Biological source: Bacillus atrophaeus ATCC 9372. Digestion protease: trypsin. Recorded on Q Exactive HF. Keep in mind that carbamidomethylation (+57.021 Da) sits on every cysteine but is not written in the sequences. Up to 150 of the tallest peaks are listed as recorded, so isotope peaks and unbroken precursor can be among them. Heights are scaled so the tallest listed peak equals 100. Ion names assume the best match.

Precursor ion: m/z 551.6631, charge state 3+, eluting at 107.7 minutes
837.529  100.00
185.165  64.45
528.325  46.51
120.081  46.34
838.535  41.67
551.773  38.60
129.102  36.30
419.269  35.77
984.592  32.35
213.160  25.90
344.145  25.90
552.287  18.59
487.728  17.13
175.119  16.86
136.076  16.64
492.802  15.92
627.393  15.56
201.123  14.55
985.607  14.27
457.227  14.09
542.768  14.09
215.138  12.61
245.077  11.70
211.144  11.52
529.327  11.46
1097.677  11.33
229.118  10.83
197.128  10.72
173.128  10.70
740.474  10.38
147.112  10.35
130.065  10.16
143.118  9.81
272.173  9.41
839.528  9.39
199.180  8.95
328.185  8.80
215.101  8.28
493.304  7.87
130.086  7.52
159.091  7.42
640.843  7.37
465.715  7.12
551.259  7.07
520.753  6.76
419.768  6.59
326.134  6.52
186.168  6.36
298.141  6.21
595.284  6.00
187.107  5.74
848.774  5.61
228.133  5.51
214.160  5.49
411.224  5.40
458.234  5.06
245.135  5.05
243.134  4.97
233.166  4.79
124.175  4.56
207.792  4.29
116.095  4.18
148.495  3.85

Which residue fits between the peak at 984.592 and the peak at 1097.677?
It works out to 113.085, which fits leucine or isoleucine (L/I) (residue mass 113.084).

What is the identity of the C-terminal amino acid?
The residue is arginine (R).

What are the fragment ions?
y1 +R 175.12 | y4 +PQK 528.33 | y5 +V 627.39 | y6 +L 740.47 | y7 +P 837.53 | y7^2 419.27 | y8 +F 984.59 | y8^2 492.80 | y9 +I 1097.68 | b2 +VL 213.16 | b4 +ED 457.23 | a2 185.17 | int(DV-28) 187.11 | int(VP) 197.13 | int(PL) 211.14 | int(DV) 215.10 | int(LE-28) 215.14 | int(LE) 243.13 | int(ED) 245.08 | int(EDV-18) 326.13 | int(DVI) 328.19 | int(EDV) 344.15 | Imm-F 120.08 | a2 isotope 186.17 | y7^2 isotope 419.77 | b4 isotope 458.23 | y8^2 isotope 493.30 | y4 isotope 529.33 | y7 isotope 838.54

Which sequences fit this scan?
{"VLEDVIFPLVPQKR": 0.99}

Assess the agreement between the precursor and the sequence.
Calculation gives m/z 551.6627, hence an error of +0.8 ppm.

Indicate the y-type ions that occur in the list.
y1, y4, y5, y6, y7, y8 and y9.